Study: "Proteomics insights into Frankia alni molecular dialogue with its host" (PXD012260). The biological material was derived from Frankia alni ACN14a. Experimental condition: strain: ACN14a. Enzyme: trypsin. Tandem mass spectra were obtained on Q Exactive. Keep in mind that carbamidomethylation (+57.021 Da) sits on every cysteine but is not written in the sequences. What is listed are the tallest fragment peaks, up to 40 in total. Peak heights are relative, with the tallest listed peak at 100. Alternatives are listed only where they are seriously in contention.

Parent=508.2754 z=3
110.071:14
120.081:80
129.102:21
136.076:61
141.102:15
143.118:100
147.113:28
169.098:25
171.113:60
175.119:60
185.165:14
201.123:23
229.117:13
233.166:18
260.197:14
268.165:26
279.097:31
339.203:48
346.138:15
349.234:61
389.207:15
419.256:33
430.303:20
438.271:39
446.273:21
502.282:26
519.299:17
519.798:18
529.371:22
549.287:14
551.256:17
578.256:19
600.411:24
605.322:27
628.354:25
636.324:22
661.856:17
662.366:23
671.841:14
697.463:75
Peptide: AVYDFTEPAVAVIK - 99%
Modified residues: none
Chemical formula: C72H111N15O21
Calculated monoisotopic mass: 1521.8079 Da
Backbone bonds with an ion: 7 of 13
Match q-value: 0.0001
Taxon: Frankia alni
Stretches of unproven order: A1-V2, Y3-E7, A11-V12
Annotated peaks: 147.113: y1 | 260.197: y2 | 430.303: y4 | 529.371: y5 | 600.411: y6 | 697.463: y7 | 349.234: y7^2 | 171.113: b2 | 129.102: y1-H2O | 578.256: b5-H2O | 143.118: a2 | 141.102: internal PA-CO | 169.098: internal PA | 268.165: internal PAV | 279.097: internal YD | 339.203: internal PAVA | 438.271: internal PAVAV | 120.081: imm. F | 136.076: imm. Y